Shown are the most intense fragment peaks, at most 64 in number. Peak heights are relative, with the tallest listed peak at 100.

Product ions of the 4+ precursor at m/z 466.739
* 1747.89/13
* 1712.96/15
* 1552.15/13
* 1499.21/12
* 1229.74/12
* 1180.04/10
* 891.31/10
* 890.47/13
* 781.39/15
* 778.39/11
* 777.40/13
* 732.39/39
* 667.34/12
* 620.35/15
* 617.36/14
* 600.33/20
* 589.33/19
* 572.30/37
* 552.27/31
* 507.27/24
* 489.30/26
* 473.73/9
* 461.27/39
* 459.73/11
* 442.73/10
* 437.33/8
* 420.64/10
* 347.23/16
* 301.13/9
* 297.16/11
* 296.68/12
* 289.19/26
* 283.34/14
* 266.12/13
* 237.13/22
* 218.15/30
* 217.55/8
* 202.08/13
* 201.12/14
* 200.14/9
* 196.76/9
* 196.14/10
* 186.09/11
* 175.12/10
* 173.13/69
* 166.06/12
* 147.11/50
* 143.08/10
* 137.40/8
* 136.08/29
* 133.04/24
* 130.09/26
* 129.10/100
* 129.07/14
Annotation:
| m/z | ion |
|---|---|
| 147.11 | y1 |
| 347.23 | y3 |
| 461.27 | y4 |
| 589.33 | y5 |
| 781.39 | b6 |
| 459.73 | b7²⁺ |
| 552.27 | b10²⁺ |
| 129.10 | y1-H2O |
| 130.09 | y1-NH3 |
| 572.30 | y5-NH3 |
| 186.09 | int AGG |
| 266.12 | int HAG |
| 136.08 | immonium Y |
Top candidate: KFNVEYHAGGATQNSIK
Confidence: highly likely
Runners-up: none close
Mods: none
Matched intensity: 38%
Precursor neutral mass: 1862.927 Da
Order taken from the database: K1-Y6, A8-G10, A11-T12, S15-I16
Likely co-fragmented peptide: AAVHQLC[Carbamidomethyl]QSLAAK, 3+, precursor 466.25. Ions: b2 143.08, y2 218.15, y3 289.19, y5 489.30, b5 507.27, y6 617.36, b6 620.35, y8 890.47

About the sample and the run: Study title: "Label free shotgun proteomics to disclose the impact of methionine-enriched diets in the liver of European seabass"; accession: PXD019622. Species: Dicentrarchus labrax. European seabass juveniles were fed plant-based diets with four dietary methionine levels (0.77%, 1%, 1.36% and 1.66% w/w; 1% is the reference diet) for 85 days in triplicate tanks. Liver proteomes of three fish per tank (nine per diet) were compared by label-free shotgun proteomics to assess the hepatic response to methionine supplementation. Digestion of the proteins employed trypsin. Instrument for these spectra: Q Exactive.